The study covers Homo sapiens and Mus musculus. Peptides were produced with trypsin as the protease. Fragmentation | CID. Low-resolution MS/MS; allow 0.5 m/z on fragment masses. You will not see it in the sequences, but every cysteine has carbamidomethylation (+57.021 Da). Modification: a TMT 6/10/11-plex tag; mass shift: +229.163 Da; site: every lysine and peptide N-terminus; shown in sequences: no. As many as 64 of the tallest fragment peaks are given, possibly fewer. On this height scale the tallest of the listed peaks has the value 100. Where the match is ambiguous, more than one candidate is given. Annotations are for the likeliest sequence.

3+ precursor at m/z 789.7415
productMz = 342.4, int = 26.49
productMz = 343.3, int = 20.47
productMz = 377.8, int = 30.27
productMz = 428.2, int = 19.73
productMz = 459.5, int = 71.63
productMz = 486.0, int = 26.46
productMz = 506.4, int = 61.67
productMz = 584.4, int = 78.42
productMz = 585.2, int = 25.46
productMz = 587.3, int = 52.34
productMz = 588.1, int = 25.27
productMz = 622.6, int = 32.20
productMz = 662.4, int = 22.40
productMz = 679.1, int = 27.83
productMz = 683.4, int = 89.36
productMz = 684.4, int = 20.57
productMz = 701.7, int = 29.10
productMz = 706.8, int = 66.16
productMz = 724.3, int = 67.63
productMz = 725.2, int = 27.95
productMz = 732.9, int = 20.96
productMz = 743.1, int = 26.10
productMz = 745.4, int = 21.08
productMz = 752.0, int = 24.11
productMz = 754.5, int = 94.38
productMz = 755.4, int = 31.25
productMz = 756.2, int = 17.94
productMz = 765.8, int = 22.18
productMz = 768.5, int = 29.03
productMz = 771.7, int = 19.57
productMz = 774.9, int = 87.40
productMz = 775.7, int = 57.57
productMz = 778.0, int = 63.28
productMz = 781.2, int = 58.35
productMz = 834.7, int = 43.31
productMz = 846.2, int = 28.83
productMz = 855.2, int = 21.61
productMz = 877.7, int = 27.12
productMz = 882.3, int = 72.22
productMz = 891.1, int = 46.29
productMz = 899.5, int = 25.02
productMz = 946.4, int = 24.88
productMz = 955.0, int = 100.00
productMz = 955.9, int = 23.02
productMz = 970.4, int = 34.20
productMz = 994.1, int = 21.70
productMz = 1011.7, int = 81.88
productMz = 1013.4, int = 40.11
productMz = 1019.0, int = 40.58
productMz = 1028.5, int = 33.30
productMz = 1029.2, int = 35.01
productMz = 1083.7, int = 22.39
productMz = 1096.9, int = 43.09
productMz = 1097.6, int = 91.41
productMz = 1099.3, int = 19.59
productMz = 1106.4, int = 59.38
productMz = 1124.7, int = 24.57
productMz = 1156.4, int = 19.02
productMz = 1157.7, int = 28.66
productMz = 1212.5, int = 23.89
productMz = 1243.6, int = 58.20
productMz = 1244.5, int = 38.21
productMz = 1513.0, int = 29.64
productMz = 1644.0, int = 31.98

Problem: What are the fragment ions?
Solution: 587.3 y(4); 724.3 y(5) +H; 970.4 y(7) +DM; 1099.3 y(8) +E; 1156.4 y(9) +G; 1243.6 y(10) +S; 622.6 y(10)++; 679.1 y(11)++ +L; 743.1 y(12)++ +E; 1013.4 y(17)++; 584.4 b(3) +ILQ; 683.4 b(4) +V; 342.4 b(4)++; 754.5 b(5) +A; 1011.7 b(7) +QE; 1124.7 b(8) +L; 891.1 b(14)++; 955.0 b(15)++ +Q; 1028.5 b(16)++ +F; 1096.9 b(17)++ +H; 428.2 y(6)++ or a(2); 946.4 b(15)-NH3++ or b(15)-H2O++; 585.2 b(3) isotope; 588.1 y(4) isotope; 684.4 b(4) isotope; 725.2 y(5) isotope; 755.4 b(5) isotope; 1244.5 y(10) isotope

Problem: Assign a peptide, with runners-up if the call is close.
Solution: ILQVAQELSGEDMHQFHR
How sure: confident, 99%

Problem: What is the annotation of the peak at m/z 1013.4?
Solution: The identity of the m/z 1013.4 peak is y(17)++: the last 17 residues (LQVAQELSGEDMHQFHR), charge 2+.

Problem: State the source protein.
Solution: Translin-associated protein X (Tsnax, Q9QZE7, Mus musculus), residues 101 to 118.